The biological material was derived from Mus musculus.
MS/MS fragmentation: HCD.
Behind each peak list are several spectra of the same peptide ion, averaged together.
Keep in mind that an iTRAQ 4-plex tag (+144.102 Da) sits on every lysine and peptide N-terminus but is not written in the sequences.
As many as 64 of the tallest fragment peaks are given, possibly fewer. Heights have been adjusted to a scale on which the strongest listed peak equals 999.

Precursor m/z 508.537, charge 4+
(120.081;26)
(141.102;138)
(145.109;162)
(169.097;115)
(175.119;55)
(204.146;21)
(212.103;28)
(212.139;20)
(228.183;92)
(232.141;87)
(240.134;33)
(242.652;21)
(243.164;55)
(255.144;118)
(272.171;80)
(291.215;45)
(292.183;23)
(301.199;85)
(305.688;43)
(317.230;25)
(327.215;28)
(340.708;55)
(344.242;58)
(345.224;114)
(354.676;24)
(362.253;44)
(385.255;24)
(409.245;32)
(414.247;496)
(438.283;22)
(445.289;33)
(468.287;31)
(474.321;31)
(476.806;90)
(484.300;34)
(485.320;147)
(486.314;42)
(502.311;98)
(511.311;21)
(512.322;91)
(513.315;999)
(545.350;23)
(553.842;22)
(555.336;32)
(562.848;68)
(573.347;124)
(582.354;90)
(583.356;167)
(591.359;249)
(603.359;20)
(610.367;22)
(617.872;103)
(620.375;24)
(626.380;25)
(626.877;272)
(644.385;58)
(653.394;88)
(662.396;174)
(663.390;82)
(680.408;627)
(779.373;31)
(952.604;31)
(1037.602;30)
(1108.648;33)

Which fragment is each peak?
175.119 y1 +R, 272.171 y2 +P, 385.255 y3 +L, 583.356 y5 +PT, 292.183 y5++, 680.408 y6 +P, 340.708 y6++, 952.604 y7 +K, 476.806 y7++, 512.322 y8++ +A, 562.848 y9++ +T, 591.359 y10++ +G, 626.877 y11++ +A, 662.396 y12++ +A, 232.141 b1 +S, 345.224 b2 +L, 255.144 y2-NH3, 468.287 y4-H2O, 553.842 y9-H2O++, 582.354 y10-H2O++, 617.872 y11-H2O++, 653.394 y12-H2O++, 327.215 b2-H2O, 414.247 b3-H3PO4, 513.315 b4-H3PO4, 610.367 b5-H3PO4, 204.146 a1, 317.230 a2, 141.102 internal PA-CO, 169.097 internal PA, 240.134 internal PAA, 344.242 internal AK, 409.245 internal PPTL, 445.289 internal TAK, 502.311 internal GTAK, 145.109 whole tag

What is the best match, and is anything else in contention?
SLS[Phospho]VPAAGTAKPPTLPR, 0.99

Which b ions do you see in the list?
b1 and b2.

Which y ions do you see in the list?
y1, y2, y3, y5, y6, y7, y8, y9, y10, y11 and y12.